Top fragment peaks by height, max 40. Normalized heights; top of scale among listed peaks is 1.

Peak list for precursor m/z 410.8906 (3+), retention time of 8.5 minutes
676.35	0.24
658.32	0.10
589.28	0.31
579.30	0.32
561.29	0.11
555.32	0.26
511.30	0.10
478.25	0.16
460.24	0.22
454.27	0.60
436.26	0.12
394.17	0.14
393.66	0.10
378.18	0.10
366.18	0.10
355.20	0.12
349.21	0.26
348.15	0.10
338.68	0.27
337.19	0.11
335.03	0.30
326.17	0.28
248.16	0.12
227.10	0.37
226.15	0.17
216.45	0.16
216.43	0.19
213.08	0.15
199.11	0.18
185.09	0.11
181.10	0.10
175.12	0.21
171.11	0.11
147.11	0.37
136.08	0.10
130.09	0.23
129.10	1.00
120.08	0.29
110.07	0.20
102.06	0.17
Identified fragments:
  147.11 y1
  248.16 y2
  349.21 y3
  478.25 y4
  579.30 y5
  676.35 y6
  338.68 y6^2
  226.15 b2
  355.20 b3
  454.27 b4
  555.32 b5
  129.10 y1-H2O
  130.09 y1-NH3
  460.24 y4-H2O
  561.29 y5-H2O
  337.19 b3-H2O
  436.26 b4-H2O
  171.11 int. TP-CO
  181.10 int. TP-H2O
  199.11 int. TP
  227.10 int. PE
  326.17 int. PEV
  102.06 imm(E)
Possible sequences:
* KPEVTPTETTK | almost certain, 99%
Monoisotopic mass: 1229.6503 Da; Share of listed intensity explained: 68%; Cleavages seen: 9 of 10; From protein: Polar tube protein 2 (H312_03393, A0A059EWU7); Protein positions: 292-302; Protein's organism: Anncaliia algerae; Order not shown by the fragments: K1-P2

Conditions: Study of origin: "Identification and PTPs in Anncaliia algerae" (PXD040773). Origin (species): Anncaliia algerae. The study sought new polar tube proteins of the microsporidian Anncaliia algerae. Polar tubes were purified from germinated spores, and their proteins were extracted in three ways (total extract, SDS extract, and sequential SDS then DTT extract) and identified by LC-MS/MS. Conditions of this sample: material: purified polar tubes from germinated spores; extract: 2.5% SDS extract. Protein cleavage by trypsin. Data were collected with HCD fragmentation on Q Exactive HF.